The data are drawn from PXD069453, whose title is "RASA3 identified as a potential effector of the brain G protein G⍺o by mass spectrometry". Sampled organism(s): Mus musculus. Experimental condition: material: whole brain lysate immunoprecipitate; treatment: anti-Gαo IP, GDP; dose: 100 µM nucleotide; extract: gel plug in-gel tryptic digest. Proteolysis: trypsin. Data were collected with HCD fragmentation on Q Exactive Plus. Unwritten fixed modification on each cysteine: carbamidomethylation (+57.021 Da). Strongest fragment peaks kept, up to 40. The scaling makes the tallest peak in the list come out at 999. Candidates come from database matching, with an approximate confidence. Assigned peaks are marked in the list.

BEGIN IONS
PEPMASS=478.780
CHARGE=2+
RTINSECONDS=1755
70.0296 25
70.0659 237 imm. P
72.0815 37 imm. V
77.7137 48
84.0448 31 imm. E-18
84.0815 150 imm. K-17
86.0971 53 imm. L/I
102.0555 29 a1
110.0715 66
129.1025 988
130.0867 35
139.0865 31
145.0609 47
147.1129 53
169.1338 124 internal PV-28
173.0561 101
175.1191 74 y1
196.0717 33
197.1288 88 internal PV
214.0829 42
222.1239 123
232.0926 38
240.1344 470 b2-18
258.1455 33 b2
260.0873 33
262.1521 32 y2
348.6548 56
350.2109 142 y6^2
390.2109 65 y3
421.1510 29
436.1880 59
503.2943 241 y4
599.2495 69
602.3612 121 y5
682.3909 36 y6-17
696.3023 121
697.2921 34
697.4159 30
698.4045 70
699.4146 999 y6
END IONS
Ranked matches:
1) EKPVLQSR (99%)
Formula: C41H73N13O13
Monoisotopic mass: 955.5451 Da
Bonds covered: 6 of 7
Protein's organism: Mus musculus
Neutral mass: 955.545 Da
Residues whose order the peaks leave open: E1-K2